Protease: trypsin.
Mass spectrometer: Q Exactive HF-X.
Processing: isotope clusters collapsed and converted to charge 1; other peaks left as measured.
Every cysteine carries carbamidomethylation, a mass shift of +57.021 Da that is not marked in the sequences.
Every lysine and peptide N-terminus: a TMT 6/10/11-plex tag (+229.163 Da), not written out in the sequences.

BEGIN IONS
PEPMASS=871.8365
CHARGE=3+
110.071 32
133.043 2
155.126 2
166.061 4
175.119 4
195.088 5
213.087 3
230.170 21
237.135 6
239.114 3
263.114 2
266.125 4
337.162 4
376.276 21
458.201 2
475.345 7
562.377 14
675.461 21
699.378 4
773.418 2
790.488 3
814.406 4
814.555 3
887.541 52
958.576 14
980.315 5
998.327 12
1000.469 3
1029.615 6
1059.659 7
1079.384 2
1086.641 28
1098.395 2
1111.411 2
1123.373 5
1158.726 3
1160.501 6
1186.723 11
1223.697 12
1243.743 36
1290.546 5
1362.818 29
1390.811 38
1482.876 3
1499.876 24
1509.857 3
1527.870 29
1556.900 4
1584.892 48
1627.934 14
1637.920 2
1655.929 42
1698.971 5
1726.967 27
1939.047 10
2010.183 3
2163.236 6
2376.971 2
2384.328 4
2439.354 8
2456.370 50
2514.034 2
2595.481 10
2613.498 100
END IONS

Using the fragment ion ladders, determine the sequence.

The precursor, m/z 871.8365 with charge state 3+, has neutral mass 2612.488 Da.

y ladder (C-terminus first), start = water + proton (19.018):
y1 376.276: +357.258 = K(+229.16)
y2 475.345: +99.069 = V
y3 562.377: +87.032 = S
y4 675.461: +113.084 = L/I
y5 790.488: +115.027 = D
y6 887.541: +97.053 = P
y7 958.576: +71.035 = A
y8 1029.615: +71.039 = A
y9 1086.641: +57.026 = G
y10 1223.697: +137.056 = H
Difference between MH+ and the last y ion: 1389.80 = unidentified residues

Here is the b series, read from the N-terminus and starting from a proton (1.007):
b? 814.555: +813.548 = unidentified residues
b? 1186.723: +372.168 = a gap consistent with W + W
b? 1243.743: +57.020 = G
b? 1390.811: +147.068 = F
b? 1527.870: +137.059 = H
b? 1584.892: +57.022 = G
b? 1655.929: +71.037 = A
b? 1726.967: +71.038 = A
b? 1939.047: +212.080 = a gap that may be D + P (this step gives no order)

Reading, N- to C-terminus: (813.548 Da)(372.168 Da)GFHGAAPDLSVK (unresolved stretches are given as masses). Any L could be I.

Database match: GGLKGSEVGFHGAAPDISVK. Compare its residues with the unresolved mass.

Gap 813.548 -> (+229.16)-GGLK(+229.16) (813.548)
Gap 372.168 -> GSEV (372.164)
The whole peptide comes to 2612.489 Da, against 2612.488 measured.

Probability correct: 99%
Peak labels: y1 376.276, y2 475.345, y3 562.377, y4 675.461, y5 790.488, y6 887.541, y7 958.576, y8 1029.615, y9 1086.641, y10 1223.697, b4 814.555, b8 1186.723, b9 1243.743, b10 1390.811, b11 1527.870, b12 1584.892, b13 1655.929, b14 1726.967, b16 1939.047, b11-H2O 1509.857, b13-H2O 1637.920, a8 1158.726, a10 1362.818, a11 1499.876, a12 1556.900, a13 1627.934, a14 1698.971, precursor 2613.498, int(HG) 195.088, int(PD) 213.087, int(HGA) 266.125, int(HGAA) 337.162, H immonium 110.071, tag ion 230.170